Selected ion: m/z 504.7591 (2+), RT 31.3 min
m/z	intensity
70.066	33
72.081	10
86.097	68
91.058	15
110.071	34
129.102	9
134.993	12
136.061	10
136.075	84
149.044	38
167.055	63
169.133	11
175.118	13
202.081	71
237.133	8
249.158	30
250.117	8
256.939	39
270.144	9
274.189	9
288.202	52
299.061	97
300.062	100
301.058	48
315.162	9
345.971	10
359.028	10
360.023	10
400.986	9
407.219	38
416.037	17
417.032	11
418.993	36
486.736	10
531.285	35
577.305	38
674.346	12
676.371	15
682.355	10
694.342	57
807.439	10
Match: SNLYQDIR
Estimated confidence: near certain
Modifications: none; Formula: C43H69N13O15; Calculated monoisotopic mass: 1007.5036 Da; Precursor mass error: +0.0 ppm; Intensity explained: 33%; Precursor neutral mass: 1007.504 Da; Residues the ladder does not order: S1-N2, Q5-D6
Labelled peaks: {"175.118": "y1", "288.202": "y2", "531.285": "y4", "694.342": "y5", "807.439": "y6", "202.081": "b2", "315.162": "b3", "86.097": "L/I immonium", "136.075": "Y immonium"}

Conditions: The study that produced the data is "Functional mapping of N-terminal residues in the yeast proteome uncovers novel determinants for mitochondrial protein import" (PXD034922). The biological material was derived from Saccharomyces cerevisiae. The protein sample was treated with trypsin for digestion. MS/MS on Q Exactive, fragmentation by HCD.